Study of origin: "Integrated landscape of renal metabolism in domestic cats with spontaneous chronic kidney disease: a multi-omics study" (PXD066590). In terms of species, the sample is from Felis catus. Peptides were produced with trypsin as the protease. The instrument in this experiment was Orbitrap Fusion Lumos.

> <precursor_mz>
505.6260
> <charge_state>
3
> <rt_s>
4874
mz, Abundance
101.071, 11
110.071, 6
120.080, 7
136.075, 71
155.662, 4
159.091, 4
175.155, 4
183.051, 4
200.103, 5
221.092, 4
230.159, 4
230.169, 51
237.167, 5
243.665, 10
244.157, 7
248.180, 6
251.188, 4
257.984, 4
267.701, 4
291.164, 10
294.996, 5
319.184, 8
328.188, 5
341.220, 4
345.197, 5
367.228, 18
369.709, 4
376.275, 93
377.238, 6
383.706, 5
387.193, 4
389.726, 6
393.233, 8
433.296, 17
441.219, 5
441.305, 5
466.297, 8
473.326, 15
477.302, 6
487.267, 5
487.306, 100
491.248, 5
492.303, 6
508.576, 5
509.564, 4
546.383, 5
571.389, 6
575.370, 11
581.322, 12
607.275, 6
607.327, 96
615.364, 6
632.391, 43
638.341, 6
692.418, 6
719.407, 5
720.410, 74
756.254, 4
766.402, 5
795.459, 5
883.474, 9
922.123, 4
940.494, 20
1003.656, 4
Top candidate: (tmt)-YVDLYGAQK(tmt) (99%)
PTMs: a TMT 6/10/11-plex tag on the N-terminus and a TMT 6/10/11-plex tag on K9; Chemical formula: C65[13C]8H113N13[15N]2O19; Precursor error: +1.0 ppm; Explained intensity: 70%; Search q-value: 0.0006; Species: Felis catus; Measured neutral mass: 1513.856 Da; Residues whose order the peaks leave open: A7-Q8
Fragment ions:
101.071: imm(Q)
136.075: imm(Y)
200.103: AQ internal
221.092: YG internal
230.169: whole tag
244.157: y2-NH3++
328.188: VDL internal
376.275: y1+
393.233: b1+
487.306: y2-NH3+
491.248: VDLY internal
492.303: b2+
575.370: y3+
607.327: b3+
615.364: y4-NH3+
632.391: y4+
692.418: a4+
720.410: b4+
795.459: y5+
883.474: b5+
940.494: b6+